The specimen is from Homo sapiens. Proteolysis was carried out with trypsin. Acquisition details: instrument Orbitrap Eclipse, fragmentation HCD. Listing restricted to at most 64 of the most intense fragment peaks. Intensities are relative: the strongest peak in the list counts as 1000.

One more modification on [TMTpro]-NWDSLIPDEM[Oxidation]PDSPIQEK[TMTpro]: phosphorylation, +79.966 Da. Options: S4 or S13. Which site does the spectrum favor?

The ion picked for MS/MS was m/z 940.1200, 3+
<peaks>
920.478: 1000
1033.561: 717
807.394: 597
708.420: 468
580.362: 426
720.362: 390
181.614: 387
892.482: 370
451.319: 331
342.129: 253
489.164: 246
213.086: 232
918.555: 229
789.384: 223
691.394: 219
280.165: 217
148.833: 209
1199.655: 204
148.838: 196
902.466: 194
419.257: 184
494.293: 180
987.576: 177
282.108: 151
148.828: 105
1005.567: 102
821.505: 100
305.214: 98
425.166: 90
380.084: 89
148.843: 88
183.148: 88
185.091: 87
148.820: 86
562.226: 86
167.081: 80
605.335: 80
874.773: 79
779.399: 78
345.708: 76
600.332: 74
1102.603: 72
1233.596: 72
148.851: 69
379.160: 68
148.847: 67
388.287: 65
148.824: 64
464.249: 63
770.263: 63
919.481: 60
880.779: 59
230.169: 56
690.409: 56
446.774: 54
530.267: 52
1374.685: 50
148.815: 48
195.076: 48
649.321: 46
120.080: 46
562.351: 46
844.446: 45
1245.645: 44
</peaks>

The modification must be on S13, not on S4, to fit b4 at 807.394, b5 at 920.478 and b6 at 1033.561. Result: site S13, [TMTpro]-NWDSLIPDEM[Oxidation]PDS[Phospho]PIQEK[TMTpro].

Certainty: confident, 99%
Fragment assignments: internal PD-CO at 185.091, internal PD at 213.086, tag ion at 305.214, internal PDE at 342.129, y3-H2O²⁺ at 345.708, internal PDS[Phospho] at 380.084, b1 at 419.257, y1 at 451.319, internal PDEM[Oxidation] at 489.164, y6-H3PO4²⁺ at 494.293, y2-H2O at 562.351, y2 at 580.362, y8-H3PO4²⁺ at 600.332, b2 at 605.335, y8²⁺ at 649.321, y3-H2O at 690.409, y3-NH3 at 691.394, y3 at 708.420, b3 at 720.362, a4 at 779.399, b4-H2O at 789.384, b4 at 807.394, y4 at 821.505, a5 at 892.482, b5-H2O at 902.466, y5 at 918.555, b5 at 920.478, y6-H3PO4 at 987.576, a6 at 1005.567, b6 at 1033.561, y7-H3PO4 at 1102.603, y8-H3PO4 at 1199.655, b8 at 1245.645, b9 at 1374.685